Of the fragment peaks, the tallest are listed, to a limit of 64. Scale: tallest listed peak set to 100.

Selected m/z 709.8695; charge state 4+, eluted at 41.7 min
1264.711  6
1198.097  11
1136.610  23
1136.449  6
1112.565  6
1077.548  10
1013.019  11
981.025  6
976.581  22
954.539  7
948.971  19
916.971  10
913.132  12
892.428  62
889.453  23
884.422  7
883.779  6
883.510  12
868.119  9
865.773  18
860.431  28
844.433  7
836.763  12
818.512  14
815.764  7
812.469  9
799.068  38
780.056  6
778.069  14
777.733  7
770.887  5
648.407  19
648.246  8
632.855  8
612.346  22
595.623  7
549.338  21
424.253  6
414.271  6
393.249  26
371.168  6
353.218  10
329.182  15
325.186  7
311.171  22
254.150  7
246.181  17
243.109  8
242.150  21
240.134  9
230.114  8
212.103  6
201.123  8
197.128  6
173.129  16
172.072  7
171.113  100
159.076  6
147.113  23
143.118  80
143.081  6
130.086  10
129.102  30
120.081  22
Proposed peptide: VAASIGNAQKLPM(+15.99)C(+57.02)DKC(+57.02)GTGIVGVFVK, probability 99%
PTMs: oxidation on M13, carbamidomethylation on C14 and carbamidomethylation on C17
Elemental formula: C122H206N34O37S3
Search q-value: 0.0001
Protein: PDZ and LIM domain protein 1 (PDLIM1, O00151)
Residues: 247-273
Order taken from the database: A8-Q9, P12-D15, G18-T19, G20-I21, G23-V24
Fragment matches: 147.113 (y1); 246.181 (y2); 393.249 (y3); 197.128 (y3(2+)); 549.338 (y5); 648.407 (y6); 818.512 (y8); 976.581 (y10); 1136.610 (y11); 1264.711 (y12); 632.855 (y12(2+)); 892.428 (y16(2+)); 948.971 (y17(2+)); 1013.019 (y18(2+)); 1112.565 (y20(2+)); 780.056 (y21(3+)); 1198.097 (y22(2+)); 799.068 (y22(3+)); 836.763 (y23(3+)); 865.773 (y24(3+)); 889.453 (y25(3+)); 913.132 (y26(3+)); 171.113 (b2); 242.150 (b3); 329.182 (b4); 129.102 (y1-18); 130.086 (y1-17); 860.431 (y16-64(2+)); 916.971 (y17-64(2+)); 981.025 (y18-64(2+)); 311.171 (b4-18); 424.253 (b5-18); 143.118 (a2); 143.081 (internal-AA); 159.076 (internal-AS); 172.072 (internal-GN); 173.129 (internal-SI-28); 201.123 (internal-SI); 212.103 (internal-AAS-18); 230.114 (internal-AAS); 243.109 (internal-GNA); 371.168 (internal-GNAQ); 648.246 (internal-PM(+15.99)C(+57.02)DK); 120.081 (immonium F)

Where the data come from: The sample derives from Homo sapiens. Sample details: material: right atrium biopsy; clinical group: mitral valve regurgitation; fraction: 6. The protease used was trypsin. Note that the data were acquired on Q Exactive with HCD fragmentation.